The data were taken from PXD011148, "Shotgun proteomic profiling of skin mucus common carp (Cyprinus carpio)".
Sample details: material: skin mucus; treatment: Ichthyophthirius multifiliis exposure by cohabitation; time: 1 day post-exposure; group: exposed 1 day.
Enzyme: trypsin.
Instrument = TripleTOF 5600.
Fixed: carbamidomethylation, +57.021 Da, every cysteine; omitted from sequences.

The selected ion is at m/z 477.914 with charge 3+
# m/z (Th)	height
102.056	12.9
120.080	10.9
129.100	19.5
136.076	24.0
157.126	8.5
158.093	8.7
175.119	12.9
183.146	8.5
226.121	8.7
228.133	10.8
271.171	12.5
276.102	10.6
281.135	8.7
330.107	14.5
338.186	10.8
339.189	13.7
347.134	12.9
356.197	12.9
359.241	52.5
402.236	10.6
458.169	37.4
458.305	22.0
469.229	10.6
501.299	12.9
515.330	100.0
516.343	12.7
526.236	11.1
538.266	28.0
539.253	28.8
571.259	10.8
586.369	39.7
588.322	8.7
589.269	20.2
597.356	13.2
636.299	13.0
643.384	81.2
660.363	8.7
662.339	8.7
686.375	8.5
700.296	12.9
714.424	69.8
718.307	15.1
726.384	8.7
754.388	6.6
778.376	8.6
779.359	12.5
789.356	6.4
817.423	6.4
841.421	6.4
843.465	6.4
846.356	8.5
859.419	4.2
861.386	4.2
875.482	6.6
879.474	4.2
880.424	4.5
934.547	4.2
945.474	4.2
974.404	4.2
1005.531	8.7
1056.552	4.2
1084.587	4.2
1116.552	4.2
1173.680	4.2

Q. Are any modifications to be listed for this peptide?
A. Yes, oxidation on M3.

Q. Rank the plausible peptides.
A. EAM[Oxidation]QLEAGAGVAIR
Match confidence: very strong

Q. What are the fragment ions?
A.
175.119	y1 +R
359.241	y3 +AI
458.305	y4 +V
515.330	y5 +G
586.369	y6 +A
643.384	y7 +G
714.424	y8 +A
843.465	y9 +E
589.269	b5
718.307	b6 +E
789.356	b7 +A
846.356	b8 +G
158.093	y1-NH3
330.107	b3-H2O
458.169	b4-H2O
571.259	b5-H2O
700.296	b6-H2O
102.056	a1
228.133	internal AGV
276.102	internal M[Oxidation]Q